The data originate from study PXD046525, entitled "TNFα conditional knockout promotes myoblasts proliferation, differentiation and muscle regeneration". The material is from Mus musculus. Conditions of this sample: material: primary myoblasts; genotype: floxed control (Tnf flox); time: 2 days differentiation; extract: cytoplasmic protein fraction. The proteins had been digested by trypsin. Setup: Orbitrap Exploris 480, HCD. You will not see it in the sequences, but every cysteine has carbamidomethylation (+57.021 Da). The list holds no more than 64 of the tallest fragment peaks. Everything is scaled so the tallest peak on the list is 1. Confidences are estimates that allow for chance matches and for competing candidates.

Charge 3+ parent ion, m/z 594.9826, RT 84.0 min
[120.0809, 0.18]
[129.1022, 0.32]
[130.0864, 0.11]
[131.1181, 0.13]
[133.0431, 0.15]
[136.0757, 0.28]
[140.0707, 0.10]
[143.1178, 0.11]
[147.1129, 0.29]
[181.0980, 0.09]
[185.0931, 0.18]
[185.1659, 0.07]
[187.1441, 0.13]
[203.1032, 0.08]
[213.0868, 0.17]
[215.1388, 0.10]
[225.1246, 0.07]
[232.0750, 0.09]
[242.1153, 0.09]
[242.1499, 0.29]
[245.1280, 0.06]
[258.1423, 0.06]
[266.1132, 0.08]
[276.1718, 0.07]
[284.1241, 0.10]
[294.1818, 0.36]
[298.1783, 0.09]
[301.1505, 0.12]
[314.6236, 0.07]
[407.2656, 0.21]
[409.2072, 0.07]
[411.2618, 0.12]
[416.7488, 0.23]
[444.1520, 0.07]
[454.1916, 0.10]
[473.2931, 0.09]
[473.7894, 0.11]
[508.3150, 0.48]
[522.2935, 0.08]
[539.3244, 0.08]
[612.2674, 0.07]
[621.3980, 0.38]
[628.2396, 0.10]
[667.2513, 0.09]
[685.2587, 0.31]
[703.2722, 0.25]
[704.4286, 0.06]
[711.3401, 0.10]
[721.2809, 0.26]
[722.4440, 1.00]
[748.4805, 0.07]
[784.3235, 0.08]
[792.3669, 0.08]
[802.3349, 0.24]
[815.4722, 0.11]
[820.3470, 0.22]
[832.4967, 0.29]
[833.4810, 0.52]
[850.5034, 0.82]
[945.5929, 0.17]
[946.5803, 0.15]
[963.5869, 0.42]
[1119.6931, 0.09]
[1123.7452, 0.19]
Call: ETACTTGVLQTLTLFK
ID confidence: 0.99
Other possibilities: none in contention
Modified residues: only the fixed ones
Elemental formula: C78H131N19O26S
Monoisotopic mass: 1781.9233 Da
Error: +1.5 ppm
Intensity explained: 69%
Bonds covered: 9 of 15
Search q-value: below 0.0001
Residues the ladder does not order: E1-G7
Peak labels: 147.1129 -> y1, 294.1818 -> y2, 407.2656 -> y3, 508.3150 -> y4, 621.3980 -> y5, 722.4440 -> y6, 850.5034 -> y7, 963.5869 -> y8, 721.2809 -> b7, 820.3470 -> b8, 129.1022 -> y1-H2O, 130.0864 -> y1-NH3, 276.1718 -> y2-H2O, 704.4286 -> y6-H2O, 832.4967 -> y7-H2O, 833.4810 -> y7-NH3, 416.7488 -> y7-H2O++, 473.2931 -> y8-H2O++, 473.7894 -> y8-NH3++, 213.0868 -> b2-H2O, 284.1241 -> b3-H2O, 444.1520 -> b4-H2O, 703.2722 -> b7-H2O, 802.3349 -> b8-H2O, 203.1032 -> a2, 187.1441 -> int. TL-CO, 215.1388 -> int. TL, 232.0750 -> int. AC, 242.1499 -> int. LQ, 120.0809 -> imm F, 133.0431 -> imm C(cam)